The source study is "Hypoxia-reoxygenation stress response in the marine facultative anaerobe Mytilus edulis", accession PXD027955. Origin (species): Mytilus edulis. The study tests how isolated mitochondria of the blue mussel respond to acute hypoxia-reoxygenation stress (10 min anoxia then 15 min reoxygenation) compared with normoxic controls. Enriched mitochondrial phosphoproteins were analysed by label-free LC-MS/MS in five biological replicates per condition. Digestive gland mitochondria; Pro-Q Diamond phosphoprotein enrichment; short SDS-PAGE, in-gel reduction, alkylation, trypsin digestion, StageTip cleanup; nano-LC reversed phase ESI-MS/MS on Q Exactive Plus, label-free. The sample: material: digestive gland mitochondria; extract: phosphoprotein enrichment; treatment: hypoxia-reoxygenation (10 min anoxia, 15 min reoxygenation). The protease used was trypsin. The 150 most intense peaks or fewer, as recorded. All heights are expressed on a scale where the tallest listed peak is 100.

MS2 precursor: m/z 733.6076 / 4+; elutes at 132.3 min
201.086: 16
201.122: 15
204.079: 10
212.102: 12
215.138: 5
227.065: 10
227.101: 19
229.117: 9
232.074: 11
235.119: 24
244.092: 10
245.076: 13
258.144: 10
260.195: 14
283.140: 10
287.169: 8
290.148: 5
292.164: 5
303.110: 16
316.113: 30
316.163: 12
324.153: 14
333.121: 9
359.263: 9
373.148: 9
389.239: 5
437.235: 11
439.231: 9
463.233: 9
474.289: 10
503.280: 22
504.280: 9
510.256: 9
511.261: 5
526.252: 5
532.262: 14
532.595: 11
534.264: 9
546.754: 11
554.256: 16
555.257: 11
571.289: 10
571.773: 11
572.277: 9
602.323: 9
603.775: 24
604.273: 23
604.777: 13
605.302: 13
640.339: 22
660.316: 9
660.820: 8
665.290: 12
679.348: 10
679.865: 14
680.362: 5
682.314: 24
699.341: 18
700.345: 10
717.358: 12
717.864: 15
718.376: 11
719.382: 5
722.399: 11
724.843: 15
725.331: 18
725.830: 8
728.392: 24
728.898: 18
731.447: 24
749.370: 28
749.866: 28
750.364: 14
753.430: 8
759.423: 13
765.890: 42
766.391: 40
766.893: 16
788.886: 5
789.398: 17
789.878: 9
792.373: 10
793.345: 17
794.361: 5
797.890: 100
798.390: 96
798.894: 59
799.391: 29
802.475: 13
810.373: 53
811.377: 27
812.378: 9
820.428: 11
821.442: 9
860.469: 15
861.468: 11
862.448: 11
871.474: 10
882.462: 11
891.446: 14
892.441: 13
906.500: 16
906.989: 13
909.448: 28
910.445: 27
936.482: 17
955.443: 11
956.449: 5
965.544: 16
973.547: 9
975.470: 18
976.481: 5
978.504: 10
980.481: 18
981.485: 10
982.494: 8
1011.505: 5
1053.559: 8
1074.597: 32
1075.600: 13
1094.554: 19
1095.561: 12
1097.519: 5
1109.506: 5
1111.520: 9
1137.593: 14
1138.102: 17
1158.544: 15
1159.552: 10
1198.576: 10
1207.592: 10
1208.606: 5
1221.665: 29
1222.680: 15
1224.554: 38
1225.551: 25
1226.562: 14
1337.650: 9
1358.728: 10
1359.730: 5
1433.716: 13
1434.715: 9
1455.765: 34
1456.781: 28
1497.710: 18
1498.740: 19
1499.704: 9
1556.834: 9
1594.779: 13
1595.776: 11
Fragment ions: 389.239 [y3 +LEK], 503.280 [y4 +N], 640.339 [y5 +H], 753.430 [y6 +L], 882.462 [y7 +E], 1011.505 [y8 +E], 1158.544 [y9 +M[Oxidation]], 1497.710 [y12 +PEI], 749.370 [y12(2+)], 1594.779 [y13 +P], 797.890 [y13(2+)], 532.262 [y13(3+)], 660.820 [y22(4+)], 292.164 [b2 +KY], 439.231 [b3 +F], 554.256 [b4 +D], 682.314 [b5 +Q], 810.373 [b6 +Q], 909.448 [b7 +V], 980.481 [b8 +A], 1109.506 [b9 +E], 1224.554 [b10 +D], 1337.650 [b11 +L], 258.144 [y2-H2O], 1433.716 [y12-CH4SO], 765.890 [y13-CH4SO(2+)], 788.886 [y13-H2O(2+)], 665.290 [b5-NH3], 792.373 [b6-H2O], 793.345 [b6-NH3], 891.446 [b7-H2O], 546.754 [b9-NH3(2+)], 603.775 [b10-H2O(2+)], 660.316 [b11-H2O(2+)], 316.113 [internal AED], 324.153 [internal PPE], 437.235 [internal LPPE], 504.280 [y4 M+1], 532.595 [y13(3+) M+1], 555.257 [b4 M+1], 604.273 [b10-H2O(2+) M+1], 604.777 [b10-H2O(2+) M+2], 749.866 [y12(2+) M+1], 750.364 [y12(2+) M+2], 766.391 [y13-CH4SO(2+) M+1], 766.893 [y13-CH4SO(2+) M+2], 798.390 [y13(2+) M+1], 798.894 [y13(2+) M+2], 799.391 [y13(2+) M+3], 811.377 [b6 M+1], 812.378 [b6 M+2], 910.445 [b7 M+1], 981.485 [b8 M+1], 982.494 [b8 M+2], 1159.552 [y9 M+1], 1225.551 [b10 M+1], 1226.562 [b10 M+2], 1434.715 [y12-CH4SO M+1], 1595.776 [y13 M+1]
Possible identities:
#1 KYFDQQVAEDLPPEIM[Oxidation]EELHNLEK (prob. 0.99)
Modified residues: oxidation on M16 | Calculated monoisotopic mass: 2930.4008 Da | Backbone bonds with an ion: 18 of 23 | Species: Mytilus edulis | Neutral mass: 2930.401 Da | Residues whose order the peaks leave open: K1-Y2, P13-I15, L22-K24